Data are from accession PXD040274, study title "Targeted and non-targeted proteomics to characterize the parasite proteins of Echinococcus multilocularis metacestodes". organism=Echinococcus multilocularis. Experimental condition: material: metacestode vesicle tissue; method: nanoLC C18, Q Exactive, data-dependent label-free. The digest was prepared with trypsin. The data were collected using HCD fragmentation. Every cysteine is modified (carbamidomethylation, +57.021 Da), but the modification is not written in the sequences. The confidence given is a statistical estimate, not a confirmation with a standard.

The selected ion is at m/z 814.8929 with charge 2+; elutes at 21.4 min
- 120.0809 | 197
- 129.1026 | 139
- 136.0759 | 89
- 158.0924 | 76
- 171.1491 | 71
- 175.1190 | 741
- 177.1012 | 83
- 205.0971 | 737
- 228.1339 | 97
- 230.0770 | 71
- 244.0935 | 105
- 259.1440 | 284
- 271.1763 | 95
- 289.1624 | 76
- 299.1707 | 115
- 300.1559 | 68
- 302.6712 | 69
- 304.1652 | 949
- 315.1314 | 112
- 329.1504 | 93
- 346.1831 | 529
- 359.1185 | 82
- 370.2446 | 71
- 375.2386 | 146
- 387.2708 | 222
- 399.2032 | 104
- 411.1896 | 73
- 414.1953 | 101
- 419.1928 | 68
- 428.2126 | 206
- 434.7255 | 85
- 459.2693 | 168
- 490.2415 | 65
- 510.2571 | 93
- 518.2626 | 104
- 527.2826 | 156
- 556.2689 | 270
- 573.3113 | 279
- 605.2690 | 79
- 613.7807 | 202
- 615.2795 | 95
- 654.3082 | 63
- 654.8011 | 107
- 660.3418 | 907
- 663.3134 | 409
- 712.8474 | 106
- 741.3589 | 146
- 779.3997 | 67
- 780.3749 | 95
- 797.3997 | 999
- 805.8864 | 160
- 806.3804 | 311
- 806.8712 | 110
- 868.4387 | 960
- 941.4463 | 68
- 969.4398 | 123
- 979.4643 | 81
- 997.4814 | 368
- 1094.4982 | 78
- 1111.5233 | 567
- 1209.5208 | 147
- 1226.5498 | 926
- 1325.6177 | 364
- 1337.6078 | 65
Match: FGVVDNEAHSNIGNR, probability 99%
Mods: none
Elemental formula: C68H105N23O24
Share of listed intensity explained: 85%
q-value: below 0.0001
From protein: protein disulfide-isomerase (EmuJ_001002700, A0A068YG56)
Taxon: Echinococcus multilocularis
Neutral mass: 1627.771 Da
Fragment matches: {"y1": 175.1190, "y2": 289.1624, "y3": 346.1831, "y4": 459.2693, "y5": 573.3113, "y6": 660.3418, "y7": 797.3997, "y7^2": 399.2032, "y8": 868.4387, "y8^2": 434.7255, "y9": 997.4814, "y10": 1111.5233, "y10^2": 556.2689, "y11": 1226.5498, "y11^2": 613.7807, "y12": 1325.6177, "y12^2": 663.3134, "y13^2": 712.8474, "y14^2": 741.3589, "b2": 205.0971, "b3": 304.1652, "b5": 518.2626, "b9": 969.4398, "y1-17": 158.0924, "y7-17": 780.3749, "y9-18": 979.4643, "y9-18^2": 490.2415, "y10-17": 1094.4982, "y11-17": 1209.5208, "y11-17^2": 605.2690, "y12-18^2": 654.3082, "y12-17^2": 654.8011, "b6-17": 615.2795, "a2": 177.1012, "a9": 941.4463, "p-18^2": 805.8864, "p-17^2": 806.3804, "internal NI": 228.1339, "internal DN": 230.0770, "internal NE": 244.0935, "internal NEA": 315.1314, "internal DNE": 359.1185, "internal VVDN": 428.2126, "imm(F)": 120.0809}